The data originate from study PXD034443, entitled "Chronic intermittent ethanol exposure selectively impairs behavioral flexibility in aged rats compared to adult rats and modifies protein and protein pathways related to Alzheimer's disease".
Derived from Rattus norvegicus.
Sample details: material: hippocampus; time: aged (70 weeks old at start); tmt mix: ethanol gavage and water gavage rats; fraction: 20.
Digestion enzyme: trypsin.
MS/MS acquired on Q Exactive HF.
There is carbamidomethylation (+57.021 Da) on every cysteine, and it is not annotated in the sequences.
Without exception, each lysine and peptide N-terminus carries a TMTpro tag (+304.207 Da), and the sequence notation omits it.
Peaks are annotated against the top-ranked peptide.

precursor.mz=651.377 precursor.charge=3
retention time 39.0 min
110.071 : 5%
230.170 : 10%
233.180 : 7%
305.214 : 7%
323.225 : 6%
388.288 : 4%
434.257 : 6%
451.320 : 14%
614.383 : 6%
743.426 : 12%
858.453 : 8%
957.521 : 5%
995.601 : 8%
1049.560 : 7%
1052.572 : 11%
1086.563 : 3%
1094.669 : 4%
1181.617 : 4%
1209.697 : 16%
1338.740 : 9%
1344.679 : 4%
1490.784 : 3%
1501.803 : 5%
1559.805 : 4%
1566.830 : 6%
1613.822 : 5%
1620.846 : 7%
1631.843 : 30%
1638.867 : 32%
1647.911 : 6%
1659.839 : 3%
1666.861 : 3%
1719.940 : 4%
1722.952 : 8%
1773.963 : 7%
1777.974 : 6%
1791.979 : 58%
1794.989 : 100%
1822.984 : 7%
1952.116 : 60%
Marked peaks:
305.214: intact tag
434.257: b1
451.320: y1
614.383: y2
743.426: y3
858.453: y4
957.521: y5
995.601: b3
1086.563: y6
1094.669: b4
1209.697: b5
1338.740: b6
1501.803: b7
1952.116: prec
Best candidate: EKEVDEYK [high, 99%]
PTMs: only the fixed ones
Elemental formula: C69[13C]21H145N13[15N]6O27
Calculated mass: 1951.1084 Da
Explained intensity: 32%
Bond coverage: 7 of 7
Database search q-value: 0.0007
From protein: Dynamin-1 (Dnm1, P21575)
Location: 308-315
Taxon: Rattus norvegicus
Observed mass: 1951.109 Da
Peptide ends: one end was not made by the enzyme